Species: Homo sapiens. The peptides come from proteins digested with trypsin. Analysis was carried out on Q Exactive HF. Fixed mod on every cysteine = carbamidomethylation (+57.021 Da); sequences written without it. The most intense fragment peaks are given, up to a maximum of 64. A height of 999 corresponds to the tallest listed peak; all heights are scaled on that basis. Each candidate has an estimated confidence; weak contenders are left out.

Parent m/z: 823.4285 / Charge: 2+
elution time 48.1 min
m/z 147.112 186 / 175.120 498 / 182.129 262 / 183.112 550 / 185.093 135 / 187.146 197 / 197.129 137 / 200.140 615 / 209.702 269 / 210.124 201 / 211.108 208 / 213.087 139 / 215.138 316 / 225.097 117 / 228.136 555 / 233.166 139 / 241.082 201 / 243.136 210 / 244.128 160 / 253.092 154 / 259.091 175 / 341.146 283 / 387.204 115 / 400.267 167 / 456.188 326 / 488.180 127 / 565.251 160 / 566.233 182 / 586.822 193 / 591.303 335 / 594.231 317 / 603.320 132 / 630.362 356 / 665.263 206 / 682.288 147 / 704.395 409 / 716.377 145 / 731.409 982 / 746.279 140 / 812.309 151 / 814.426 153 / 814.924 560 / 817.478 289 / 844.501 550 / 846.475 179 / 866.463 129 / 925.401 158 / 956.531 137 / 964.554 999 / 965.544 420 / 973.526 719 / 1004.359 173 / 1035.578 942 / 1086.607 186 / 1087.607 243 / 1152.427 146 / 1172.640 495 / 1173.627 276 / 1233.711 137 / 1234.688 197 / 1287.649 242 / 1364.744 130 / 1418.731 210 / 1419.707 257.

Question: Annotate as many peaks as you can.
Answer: 175.120 y1, 200.140 a2, 210.124 b2-18, 211.108 b2-17, 225.097 internal-DH-28, 228.136 b2, 253.092 internal-DH, 456.188 b4-18, 586.822 y10(2+), 591.303 y5, 594.231 b5-17, 665.263 b6-17, 682.288 b6, 704.395 y6, 814.426 prec-18(2+), 814.924 prec-17(2+), 817.478 y7, 964.554 y8, 1035.578 y9, 1172.640 y10, 1287.649 y11, 1418.731 y12

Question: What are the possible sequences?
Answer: QVMDHAFLLLSSER 0.90

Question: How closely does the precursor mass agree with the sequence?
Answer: The error is +7.9 ppm, given a calculated m/z of 823.4220.